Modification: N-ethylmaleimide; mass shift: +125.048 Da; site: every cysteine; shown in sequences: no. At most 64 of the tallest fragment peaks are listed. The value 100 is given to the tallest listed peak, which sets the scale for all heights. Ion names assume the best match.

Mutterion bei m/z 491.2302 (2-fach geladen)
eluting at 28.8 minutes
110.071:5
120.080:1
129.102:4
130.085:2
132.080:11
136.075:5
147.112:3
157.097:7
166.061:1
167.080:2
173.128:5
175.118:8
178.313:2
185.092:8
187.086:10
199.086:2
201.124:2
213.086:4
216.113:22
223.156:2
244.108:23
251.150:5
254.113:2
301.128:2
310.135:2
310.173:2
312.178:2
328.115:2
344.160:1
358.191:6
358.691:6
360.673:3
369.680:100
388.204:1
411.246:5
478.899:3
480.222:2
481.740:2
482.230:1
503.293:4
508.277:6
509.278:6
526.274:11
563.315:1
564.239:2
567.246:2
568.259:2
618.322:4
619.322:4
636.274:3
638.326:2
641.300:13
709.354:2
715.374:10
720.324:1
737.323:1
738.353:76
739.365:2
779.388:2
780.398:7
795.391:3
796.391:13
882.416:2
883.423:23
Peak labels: y1 (175.118), y2 (312.178), y3 (411.246), y4 (526.274), y5 (641.300), y6 (738.353), y6++ (369.680), b2 (244.108), y6-H2O++ (360.673), a2 (216.113), precursor-H2O++ (482.230), internal PD-CO (185.092), internal PD (213.086), internal PDD (328.115), internal PDDVH (564.239), imm H (110.071)
Shortlist:
1) GWPDDVHR - 0.99
Modifications: none
Molecular formula: C43H60N14O13
Calculated monoisotopic mass: 980.4464 Da
Cleavages seen: 6 of 7
Observed mass: 980.446 Da

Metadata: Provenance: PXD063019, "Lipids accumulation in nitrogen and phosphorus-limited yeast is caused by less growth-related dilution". Species in the dataset: Yarrowia lipolytica and Rhodotorula toruloides. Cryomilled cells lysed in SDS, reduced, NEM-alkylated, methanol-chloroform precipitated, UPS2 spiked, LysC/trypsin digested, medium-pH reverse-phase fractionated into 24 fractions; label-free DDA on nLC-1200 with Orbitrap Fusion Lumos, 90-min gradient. The sample: strain: IFO0880; material: cells; method: label-free data-dependent acquisition, Orbitrap Fusion Lumos. Protein digestion was performed with trypsin. Note that fragmentation was by HCD.